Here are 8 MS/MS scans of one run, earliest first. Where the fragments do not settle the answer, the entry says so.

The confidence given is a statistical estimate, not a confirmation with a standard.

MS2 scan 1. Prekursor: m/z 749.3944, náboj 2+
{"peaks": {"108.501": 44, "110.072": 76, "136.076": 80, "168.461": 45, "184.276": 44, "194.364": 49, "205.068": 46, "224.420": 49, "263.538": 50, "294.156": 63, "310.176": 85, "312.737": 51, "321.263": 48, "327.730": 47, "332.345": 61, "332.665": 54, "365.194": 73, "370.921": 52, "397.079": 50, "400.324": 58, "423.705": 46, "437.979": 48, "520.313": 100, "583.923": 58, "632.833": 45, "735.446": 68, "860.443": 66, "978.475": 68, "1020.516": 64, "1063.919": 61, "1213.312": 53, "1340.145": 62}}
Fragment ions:
| m/z | ion |
|---|---|
| 110.072 | imm(H) |
| 136.076 | imm(Y) |
| 294.156 | b3+ |
| 310.176 | y2+ |
| 365.194 | b4+ |
| 520.313 | y4+ |
| 978.475 | b9+ |
| 1020.516 | y8+ |
Peptide call: VGHALHAYEPLYK (probable, 90%)
Explained intensity: 33%
Bonds covered: 5 of 12
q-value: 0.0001
Taxon: Sparus aurata

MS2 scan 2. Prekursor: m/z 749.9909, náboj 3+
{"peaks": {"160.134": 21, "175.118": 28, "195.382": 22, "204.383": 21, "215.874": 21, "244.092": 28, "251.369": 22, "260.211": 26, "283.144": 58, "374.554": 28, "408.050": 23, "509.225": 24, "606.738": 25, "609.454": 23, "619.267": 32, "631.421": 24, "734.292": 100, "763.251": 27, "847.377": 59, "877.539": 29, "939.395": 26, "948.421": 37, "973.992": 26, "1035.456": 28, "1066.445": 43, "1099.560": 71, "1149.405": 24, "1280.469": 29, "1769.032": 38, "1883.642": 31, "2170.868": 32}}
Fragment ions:
| m/z | ion |
|---|---|
| 283.144 | a2+ |
| 509.225 | y9-H2O++ |
| 619.267 | y5+ |
| 734.292 | y6+ |
| 847.377 | y7+ |
| 948.421 | y8+ |
| 1035.456 | y9+ |
| 1066.445 | b9+ |
Peptide call: FYTSHNGMQFSTIDQDNDK (probable, 90%)
Explained intensity: 37%
Bonds covered: 6 of 18
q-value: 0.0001
Taxon: Sparus aurata

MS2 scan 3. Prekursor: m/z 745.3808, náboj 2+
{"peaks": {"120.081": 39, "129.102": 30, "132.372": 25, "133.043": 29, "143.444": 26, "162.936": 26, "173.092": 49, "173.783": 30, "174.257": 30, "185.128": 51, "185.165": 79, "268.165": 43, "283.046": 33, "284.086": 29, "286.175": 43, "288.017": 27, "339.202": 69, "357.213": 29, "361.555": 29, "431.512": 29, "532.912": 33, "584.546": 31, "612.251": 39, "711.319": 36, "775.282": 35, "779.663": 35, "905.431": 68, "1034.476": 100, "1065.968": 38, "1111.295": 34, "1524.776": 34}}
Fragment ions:
| m/z | ion |
|---|---|
| 129.102 | y1-H2O+ |
| 133.043 | imm(C(cam)) |
| 185.128 | b2+ |
| 268.165 | b3-H2O+ |
| 286.175 | b3+ |
| 339.202 | b4-H2O+ |
| 357.213 | b4+ |
| 905.431 | y8+ |
| 1034.476 | y9+ |
Peptide call: ALTAVEGDC(+57.02)DVVLK (probable, 90%)
Explained intensity: 38%
Bonds covered: 5 of 13
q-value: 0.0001
Taxon: Sparus aurata

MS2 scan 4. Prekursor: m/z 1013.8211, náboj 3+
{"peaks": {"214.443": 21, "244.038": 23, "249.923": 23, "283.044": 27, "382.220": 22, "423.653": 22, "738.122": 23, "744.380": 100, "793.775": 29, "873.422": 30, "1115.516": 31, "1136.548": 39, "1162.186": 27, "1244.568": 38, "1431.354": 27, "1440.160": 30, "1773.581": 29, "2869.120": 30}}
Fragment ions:
| m/z | ion |
|---|---|
| 382.220 | b4+ |
| 744.380 | y6+ |
| 873.422 | y7+ |
| 1115.516 | y9+ |
| 1136.548 | b12+ |
| 1244.568 | y10+ |
Peptide call: GPARPPSSMPASPGYTQLEQNEPMNNLR (possible, 60%)

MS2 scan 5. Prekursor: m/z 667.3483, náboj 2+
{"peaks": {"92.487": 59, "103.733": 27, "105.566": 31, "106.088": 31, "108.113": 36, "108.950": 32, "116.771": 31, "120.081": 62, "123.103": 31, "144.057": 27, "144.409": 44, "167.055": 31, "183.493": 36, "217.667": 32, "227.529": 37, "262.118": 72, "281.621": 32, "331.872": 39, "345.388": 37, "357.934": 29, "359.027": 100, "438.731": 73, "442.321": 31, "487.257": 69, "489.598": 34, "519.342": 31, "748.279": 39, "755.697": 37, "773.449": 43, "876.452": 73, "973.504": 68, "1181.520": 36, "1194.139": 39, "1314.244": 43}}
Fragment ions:
| m/z | ion |
|---|---|
| 120.081 | imm(F) |
| 262.118 | b2+ |
| 438.731 | y8++ |
| 487.257 | y9++ |
| 876.452 | y8+ |
| 973.504 | y9+ |
Peptide call: FNVPPSAEFVAR (probable, 90%)
Explained intensity: 28%
Bonds covered: 3 of 11
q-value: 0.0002
Taxon: Sparus aurata

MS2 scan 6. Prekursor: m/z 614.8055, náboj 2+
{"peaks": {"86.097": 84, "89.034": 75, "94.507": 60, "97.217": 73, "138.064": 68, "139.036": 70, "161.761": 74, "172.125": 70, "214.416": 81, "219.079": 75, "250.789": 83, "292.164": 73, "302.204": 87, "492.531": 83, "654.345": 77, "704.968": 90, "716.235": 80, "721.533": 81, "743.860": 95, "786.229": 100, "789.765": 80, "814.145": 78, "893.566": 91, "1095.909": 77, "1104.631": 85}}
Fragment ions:
| m/z | ion |
|---|---|
| 86.097 | imm(L/I) |
| 219.079 | b2+ |
| 654.345 | y6+ |
Peptide call: SMAWVGSYSLK (possible, 60%)

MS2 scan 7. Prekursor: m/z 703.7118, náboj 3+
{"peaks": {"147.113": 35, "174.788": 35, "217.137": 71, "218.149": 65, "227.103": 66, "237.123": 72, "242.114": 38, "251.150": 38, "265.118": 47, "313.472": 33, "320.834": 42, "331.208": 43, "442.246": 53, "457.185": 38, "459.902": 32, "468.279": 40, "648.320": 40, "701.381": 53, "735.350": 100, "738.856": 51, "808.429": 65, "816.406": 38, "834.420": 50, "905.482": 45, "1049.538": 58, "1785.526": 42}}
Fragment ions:
| m/z | ion |
|---|---|
| 147.113 | y1+ |
| 218.149 | y2+ |
| 242.114 | int PSG |
| 251.150 | b2+ |
| 468.279 | int PSGLL |
| 648.320 | y6+ |
| 735.350 | y7+ |
| 808.429 | b8+ |
| 816.406 | y8-H2O+ |
| 834.420 | y8+ |
| 905.482 | b9+ |
| 1049.538 | b11+ |
Peptide call: HLSVSVNAPSGLLVSTVDDAK (probable, 90%)
Explained intensity: 47%
Bonds covered: 9 of 20
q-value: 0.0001
Taxon: Sparus aurata

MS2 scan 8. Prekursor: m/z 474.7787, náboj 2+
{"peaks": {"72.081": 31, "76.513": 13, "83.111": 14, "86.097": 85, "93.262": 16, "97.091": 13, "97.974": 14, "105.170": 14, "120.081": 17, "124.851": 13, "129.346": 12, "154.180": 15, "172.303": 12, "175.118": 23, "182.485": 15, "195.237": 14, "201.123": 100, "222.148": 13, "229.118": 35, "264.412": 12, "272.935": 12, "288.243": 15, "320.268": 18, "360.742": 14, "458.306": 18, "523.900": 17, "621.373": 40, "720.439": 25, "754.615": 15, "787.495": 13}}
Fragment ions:
| m/z | ion |
|---|---|
| 72.081 | imm(V) |
| 86.097 | imm(L/I) |
| 175.118 | y1+ |
| 201.123 | a2+ |
| 229.118 | b2+ |
| 458.306 | y4+ |
| 621.373 | y5+ |
| 720.439 | y6+ |
Peptide call: DLVYIGLR (confident, 98%)
Explained intensity: 53%
Bonds covered: 4 of 7
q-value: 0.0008

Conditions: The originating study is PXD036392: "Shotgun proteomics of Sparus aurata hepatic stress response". organism=Sparus aurata. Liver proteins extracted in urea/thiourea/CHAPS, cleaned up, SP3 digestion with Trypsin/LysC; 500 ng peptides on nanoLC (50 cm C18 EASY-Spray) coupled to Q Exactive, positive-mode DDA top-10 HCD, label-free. The sample: material: liver; trial: overcrowding; time: 54 days. Protease used: trypsin. Tandem mass spectra were obtained on Q Exactive.